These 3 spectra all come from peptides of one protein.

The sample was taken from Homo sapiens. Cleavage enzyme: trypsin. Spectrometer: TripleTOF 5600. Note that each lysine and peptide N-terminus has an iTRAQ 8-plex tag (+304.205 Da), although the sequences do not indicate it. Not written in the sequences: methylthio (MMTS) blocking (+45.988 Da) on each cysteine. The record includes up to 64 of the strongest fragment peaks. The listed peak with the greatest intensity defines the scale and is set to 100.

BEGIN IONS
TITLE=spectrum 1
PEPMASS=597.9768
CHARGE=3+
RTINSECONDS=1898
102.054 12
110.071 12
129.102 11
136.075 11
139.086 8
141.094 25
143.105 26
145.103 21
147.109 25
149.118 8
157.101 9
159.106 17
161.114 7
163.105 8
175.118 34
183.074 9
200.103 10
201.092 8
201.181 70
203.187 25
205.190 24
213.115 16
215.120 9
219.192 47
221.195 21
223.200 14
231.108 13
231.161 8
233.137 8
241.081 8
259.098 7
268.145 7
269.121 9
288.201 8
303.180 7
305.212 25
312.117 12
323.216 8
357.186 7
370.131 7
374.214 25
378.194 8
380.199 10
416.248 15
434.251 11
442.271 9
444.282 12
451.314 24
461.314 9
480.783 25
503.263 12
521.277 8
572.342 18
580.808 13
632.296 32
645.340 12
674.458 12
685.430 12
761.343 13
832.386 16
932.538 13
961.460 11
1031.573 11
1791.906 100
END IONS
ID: RQLEEAEEEAQR
Probability: 0.99
Lower-ranked matches: none in contention
Peak labels:
ion	m/z
y1	175.12
y2	303.18
y3	374.21
y4	503.26
y5	632.30
y6	761.34
y7	832.39
b1	461.31
b1^2+	231.16
b4^2+	416.25
b5^2+	480.78
b6	1031.57
b7^2+	580.81
b8^2+	645.34
y3-NH3	357.19
b2-NH3	572.34
b3-NH3	685.43
a3	674.46
p	1791.91
immonium E	102.05
whole tag	305.21

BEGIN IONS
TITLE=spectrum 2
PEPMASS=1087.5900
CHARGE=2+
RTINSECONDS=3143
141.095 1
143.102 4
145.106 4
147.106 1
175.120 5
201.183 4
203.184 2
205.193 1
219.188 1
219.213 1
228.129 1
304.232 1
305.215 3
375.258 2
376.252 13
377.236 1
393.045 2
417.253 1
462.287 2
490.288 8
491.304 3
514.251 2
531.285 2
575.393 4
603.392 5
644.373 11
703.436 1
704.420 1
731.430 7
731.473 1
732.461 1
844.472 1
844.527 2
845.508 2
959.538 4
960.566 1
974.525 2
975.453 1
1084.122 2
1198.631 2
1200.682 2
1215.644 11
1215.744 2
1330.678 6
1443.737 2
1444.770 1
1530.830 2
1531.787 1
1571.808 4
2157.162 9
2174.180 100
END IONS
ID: ANLQIDQINTDLNLER
Probability: 0.99
Lower-ranked matches: none in contention
Peak labels:
ion	m/z
y1	175.12
y3	417.25
y4	531.29
y5	644.37
y10	1215.64
y11	1330.68
y12	1443.74
y13	1571.81
b1	376.25
b2	490.29
b4	731.43
b5	844.53
b6	959.54
b8	1200.68
b11	1530.83
a3	575.39
p	2174.18
whole tag	305.22

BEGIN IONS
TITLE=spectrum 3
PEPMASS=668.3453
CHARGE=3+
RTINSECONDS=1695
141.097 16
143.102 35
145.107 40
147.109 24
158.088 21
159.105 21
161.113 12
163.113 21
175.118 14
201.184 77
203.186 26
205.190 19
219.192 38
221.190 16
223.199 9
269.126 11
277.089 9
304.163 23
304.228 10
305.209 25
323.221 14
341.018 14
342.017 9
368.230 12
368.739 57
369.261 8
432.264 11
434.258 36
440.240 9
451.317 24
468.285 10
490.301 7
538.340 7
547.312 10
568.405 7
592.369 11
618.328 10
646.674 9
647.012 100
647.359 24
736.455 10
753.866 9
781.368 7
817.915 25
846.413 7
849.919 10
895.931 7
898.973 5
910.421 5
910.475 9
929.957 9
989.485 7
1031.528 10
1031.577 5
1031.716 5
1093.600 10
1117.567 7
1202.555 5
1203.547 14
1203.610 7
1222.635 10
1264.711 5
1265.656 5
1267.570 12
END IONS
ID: EM[Oxidation]EAELEDERK
Probability: 0.98
Lower-ranked matches: none in contention
Peak labels:
ion	m/z
y1	451.32
y3	736.46
y3^2+	368.74
y6	1093.60
y6^2+	547.31
y7	1222.64
y8^2+	647.36
b1	434.26
b4	781.37
b5	910.42
b8	1267.57
b5-CH4SO	846.41
p-CH4SO^3+	647.01

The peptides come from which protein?
Myosin-9 (MYH9, P35579).